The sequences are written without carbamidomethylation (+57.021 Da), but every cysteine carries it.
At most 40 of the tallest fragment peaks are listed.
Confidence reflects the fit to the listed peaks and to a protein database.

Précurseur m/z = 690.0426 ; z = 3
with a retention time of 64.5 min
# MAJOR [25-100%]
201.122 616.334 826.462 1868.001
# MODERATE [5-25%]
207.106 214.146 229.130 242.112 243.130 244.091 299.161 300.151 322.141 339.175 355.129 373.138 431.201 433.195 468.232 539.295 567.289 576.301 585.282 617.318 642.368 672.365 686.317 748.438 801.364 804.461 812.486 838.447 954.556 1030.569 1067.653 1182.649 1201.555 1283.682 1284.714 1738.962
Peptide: SIEDQLVTDIKPIPGSIDK (90%)
Formula: C91H154N22O32; Theoretical neutral mass: 2067.1100 Da; Matched intensity: 56%; Precursor neutral mass: 2067.106 Da
Peak annotations: y6 at 616.334, y8 +PI at 826.462, y9 +K at 954.556, y10 +I at 1067.653, y12 2+ +TD at 642.368, y14 2+ +LV at 748.438, y16 +DQ at 1738.962, y17 +E at 1868.001, b2 +SI at 201.122, y6-NH3 2+ at 300.151, b16-H2O 2+ at 838.447, internal PGS at 242.112, internal DQ at 244.091, internal EDQ at 373.138

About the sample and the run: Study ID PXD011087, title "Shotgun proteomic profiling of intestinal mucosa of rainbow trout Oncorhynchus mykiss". Organism: Oncorhynchus mykiss. Posterior intestinal mucosa scraped, pooled from 3 fish, lysed in urea/thiourea/CHAPS buffer, FASP digestion with trypsin/Lys-C, iRT peptides spiked; microflow C18 LC on TripleTOF 5600+, information-dependent acquisition (Top-40) for library, SWATH for quantification. Sample details: material: posterior intestinal mucosa; treatment: Yersinia ruckeri biotype 2 (A7959-11) bath exposure; time: 3 days post exposure; extract: FASP tryptic digest. Protein cleavage by trypsin. The instrument was TripleTOF 5600.